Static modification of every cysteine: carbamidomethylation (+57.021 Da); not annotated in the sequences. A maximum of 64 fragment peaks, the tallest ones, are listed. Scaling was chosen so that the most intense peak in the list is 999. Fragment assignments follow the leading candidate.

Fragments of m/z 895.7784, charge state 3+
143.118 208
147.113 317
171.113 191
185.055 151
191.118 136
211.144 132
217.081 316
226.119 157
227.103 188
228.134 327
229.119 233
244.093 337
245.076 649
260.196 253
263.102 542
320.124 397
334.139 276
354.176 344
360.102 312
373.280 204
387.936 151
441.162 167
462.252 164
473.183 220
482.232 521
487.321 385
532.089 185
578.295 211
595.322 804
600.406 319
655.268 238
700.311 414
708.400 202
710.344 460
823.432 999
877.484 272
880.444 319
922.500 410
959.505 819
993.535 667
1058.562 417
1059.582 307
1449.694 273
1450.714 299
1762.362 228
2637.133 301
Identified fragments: 147.113 -> y1+ | 260.196 -> y2+ | 373.280 -> y3+ | 487.321 -> y4+ | 600.406 -> y5+ | 959.505 -> y8+ | 1058.562 -> y9+ | 211.144 -> b2+ | 595.322 -> b6+ | 708.400 -> b7+ | 823.432 -> b8+ | 922.500 -> b9+ | 993.535 -> b10+ | 578.295 -> b6-NH3+ | 226.119 -> PAG internal | 244.093 -> DGA internal | 320.124 -> FDG internal | 334.139 -> AFD internal | 354.176 -> PAGQ internal | 360.102 -> DDE internal | 473.183 -> DDEL internal | 482.232 -> PAGQQ internal
Peptide: LPAGQQLDVAFDGADEVDDELNLIK
Certainty: 99%
Other contenders: nothing close
Molecular formula: C117H185N29O43; Theoretical neutral mass: 2684.3181 Da; Share of listed intensity explained: 56%; Cleavages seen: 13 of 24; Source protein: Ribose-5-phosphate isomerase (MMYC01_205632, A0A175W6Y1); Taxon: Madurella mycetomatis; Neutral mass: 2684.313 Da

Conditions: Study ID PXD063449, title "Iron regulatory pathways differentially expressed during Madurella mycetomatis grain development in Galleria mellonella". The sample comes from Madurella mycetomatis. The sample: strain: MM55; material: mycelia; treatment: iron limitation; time: 7 days; medium: iron-deplete yeast nitrogen base with glucose and glutamine, pH 6.5; extract: SDS lysate, FASP tryptic digest. Digestion enzyme: trypsin. How were the spectra acquired? On Q Exactive, using HCD.